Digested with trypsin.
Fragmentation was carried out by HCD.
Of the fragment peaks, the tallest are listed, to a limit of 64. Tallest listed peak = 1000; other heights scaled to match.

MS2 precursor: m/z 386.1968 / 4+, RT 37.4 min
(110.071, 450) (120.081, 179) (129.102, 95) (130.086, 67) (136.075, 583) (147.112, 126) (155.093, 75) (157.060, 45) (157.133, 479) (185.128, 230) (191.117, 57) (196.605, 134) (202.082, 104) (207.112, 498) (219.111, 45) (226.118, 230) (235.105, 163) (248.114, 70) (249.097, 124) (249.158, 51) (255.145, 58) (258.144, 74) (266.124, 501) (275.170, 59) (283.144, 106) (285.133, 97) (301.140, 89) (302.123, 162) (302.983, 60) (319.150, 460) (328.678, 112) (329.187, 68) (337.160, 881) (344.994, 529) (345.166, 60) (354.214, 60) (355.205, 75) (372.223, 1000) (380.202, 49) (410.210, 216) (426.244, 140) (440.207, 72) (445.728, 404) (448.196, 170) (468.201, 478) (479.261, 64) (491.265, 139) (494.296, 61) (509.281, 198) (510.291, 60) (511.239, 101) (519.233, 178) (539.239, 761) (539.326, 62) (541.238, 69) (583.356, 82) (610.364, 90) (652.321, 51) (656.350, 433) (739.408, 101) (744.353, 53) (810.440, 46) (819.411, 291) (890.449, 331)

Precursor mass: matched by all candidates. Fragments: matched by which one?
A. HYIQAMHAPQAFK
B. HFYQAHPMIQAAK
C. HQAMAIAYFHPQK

C = HQAMAIAYFHPQK.

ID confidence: high
Interpreted peaks: 372.22 -> y3; 337.16 -> b3; 539.24 -> b5; 136.08 -> immonium Y; 266.12 -> b2; 207.11 -> int(AY-CO); 157.13 -> int(AI-CO); 468.20 -> b4; 319.15 -> b3-H2O; 110.07 -> immonium H; 656.35 -> y5; 445.73 -> y7++; 890.45 -> y7; 819.41 -> y6; 226.12 -> int(PQ); 185.13 -> int(AI); 410.21 -> y6++; 509.28 -> y4; 120.08 -> immonium F; 519.23 -> int(AYFH); 448.20 -> int(YFH); 235.11 -> int(AY); 147.11 -> y1; 249.10 -> b2-NH3; 328.68 -> y5++; 285.13 -> int(FH); 129.10 -> y1-H2O; 258.14 -> y2-NH3; 440.21 -> a4; 248.11 -> b2-H2O; 130.09 -> y1-NH3; 354.21 -> y3-H2O; 275.17 -> y2; 255.15 -> y4++; 652.32 -> b6